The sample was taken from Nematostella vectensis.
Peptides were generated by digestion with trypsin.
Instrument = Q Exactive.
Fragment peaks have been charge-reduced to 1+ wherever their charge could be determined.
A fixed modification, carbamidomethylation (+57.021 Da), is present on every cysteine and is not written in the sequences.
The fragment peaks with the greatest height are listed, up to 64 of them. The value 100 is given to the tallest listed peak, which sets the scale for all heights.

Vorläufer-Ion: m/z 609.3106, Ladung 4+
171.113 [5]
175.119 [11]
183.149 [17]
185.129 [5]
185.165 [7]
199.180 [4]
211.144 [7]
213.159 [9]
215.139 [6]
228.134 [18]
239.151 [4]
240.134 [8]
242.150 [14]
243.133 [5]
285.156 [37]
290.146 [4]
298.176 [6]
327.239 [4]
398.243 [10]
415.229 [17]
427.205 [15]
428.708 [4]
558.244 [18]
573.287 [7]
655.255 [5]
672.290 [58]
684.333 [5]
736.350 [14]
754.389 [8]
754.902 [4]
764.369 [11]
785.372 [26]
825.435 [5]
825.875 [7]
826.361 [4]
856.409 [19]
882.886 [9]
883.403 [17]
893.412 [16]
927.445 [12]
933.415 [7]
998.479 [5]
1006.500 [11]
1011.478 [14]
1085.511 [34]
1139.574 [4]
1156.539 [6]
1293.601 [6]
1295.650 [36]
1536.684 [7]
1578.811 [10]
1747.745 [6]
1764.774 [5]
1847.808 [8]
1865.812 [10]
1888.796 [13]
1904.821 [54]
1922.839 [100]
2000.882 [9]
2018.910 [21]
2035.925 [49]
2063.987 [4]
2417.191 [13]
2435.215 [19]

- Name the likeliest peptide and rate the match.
  KIESDYFQKPISAAALNMHDR
Est. probability: 99%

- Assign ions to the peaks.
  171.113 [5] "?"
175.119 [11] "y(1)"
183.149 [17] "?"
185.129 [5] "?"
185.165 [7] "?"
199.180 [4] "?"
211.144 [7] "?"
213.159 [9] "?"
215.139 [6] "?"
228.134 [18] "?"
239.151 [4] "?"
240.134 [8] "?"
242.150 [14] "?"
243.133 [5] "?"
285.156 [37] "?"
290.146 [4] "y(2)"
298.176 [6] "int. PIS"
327.239 [4] "?"
398.243 [10] "?"
415.229 [17] "?"
427.205 [15] "y(3)"
428.708 [4] "y(7)++"
558.244 [18] "y(4)"
573.287 [7] "b(5)"
655.255 [5] "y(5)-NH3"
672.290 [58] "y(5)"
684.333 [5] "?"
736.350 [14] "b(6)"
754.389 [8] "b(13)++"
754.902 [4] "?"
764.369 [11] "?"
785.372 [26] "y(6)"
825.435 [5] "b(15)++"
825.875 [7] "?"
826.361 [4] "?"
856.409 [19] "y(7)"
882.886 [9] "?"
883.403 [17] "?"
893.412 [16] "?"
927.445 [12] "y(8)"
933.415 [7] "?"
998.479 [5] "y(9)"
1006.500 [11] "?"
1011.478 [14] "b(8)"
1085.511 [34] "y(10)"
1139.574 [4] "b(9)"
1156.539 [6] "?"
1293.601 [6] "?"
1295.650 [36] "y(12)"
1536.684 [7] "?"
1578.811 [10] "b(14)"
1747.745 [6] "?"
1764.774 [5] "?"
1847.808 [8] "?"
1865.812 [10] "?"
1888.796 [13] "?"
1904.821 [54] "?"
1922.839 [100] "?"
2000.882 [9] "?"
2018.910 [21] "?"
2035.925 [49] "?"
2063.987 [4] "y(18)"
2417.191 [13] "?"
2435.215 [19] "?"

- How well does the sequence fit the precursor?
  Theory gives m/z 609.3100; the error is then +0.9 ppm.

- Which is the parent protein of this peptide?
  Uncharacterized protein (NEMVEDRAFT_v1g245614, A7SJ78), residues 49 to 69.

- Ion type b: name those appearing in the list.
  b5, b6, b8, b9, b13, b14 and b15.

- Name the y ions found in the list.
  y1, y2, y3, y4, y5, y6, y7, y8, y9, y10, y12 and y18.